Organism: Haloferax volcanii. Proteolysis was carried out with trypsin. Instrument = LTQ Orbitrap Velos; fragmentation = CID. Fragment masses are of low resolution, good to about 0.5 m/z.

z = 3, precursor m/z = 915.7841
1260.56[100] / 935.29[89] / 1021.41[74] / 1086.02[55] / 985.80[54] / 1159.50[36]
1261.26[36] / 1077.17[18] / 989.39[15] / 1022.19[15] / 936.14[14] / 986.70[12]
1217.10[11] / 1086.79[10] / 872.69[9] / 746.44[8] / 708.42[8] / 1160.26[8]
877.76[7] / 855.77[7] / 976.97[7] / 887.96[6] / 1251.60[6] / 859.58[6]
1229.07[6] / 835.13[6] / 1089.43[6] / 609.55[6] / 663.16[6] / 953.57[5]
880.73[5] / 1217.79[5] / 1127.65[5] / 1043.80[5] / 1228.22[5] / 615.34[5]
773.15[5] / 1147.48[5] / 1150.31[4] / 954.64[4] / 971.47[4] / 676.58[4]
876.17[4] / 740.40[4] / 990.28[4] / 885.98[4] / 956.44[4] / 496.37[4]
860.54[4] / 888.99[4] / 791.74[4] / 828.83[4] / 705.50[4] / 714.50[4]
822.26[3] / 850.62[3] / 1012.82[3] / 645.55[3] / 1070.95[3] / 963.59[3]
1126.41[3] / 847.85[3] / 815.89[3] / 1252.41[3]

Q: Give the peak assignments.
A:
496.37: y4
609.55: y5 +I
855.77: y7 +FV
1043.80: y9 +ST
822.26: y14²⁺
935.29: y16²⁺ +PE
985.80: y17²⁺ +T
1021.41: y18²⁺ +A
1086.02: y19²⁺ +E
1159.50: y20²⁺ +F
1260.56: y22²⁺ +SD
705.50: b6

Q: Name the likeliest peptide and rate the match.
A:
1) LISDFEATPEVERTNSTFVISSM[+15.9949]R	99%

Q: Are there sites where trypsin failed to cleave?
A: 1, namely after R13.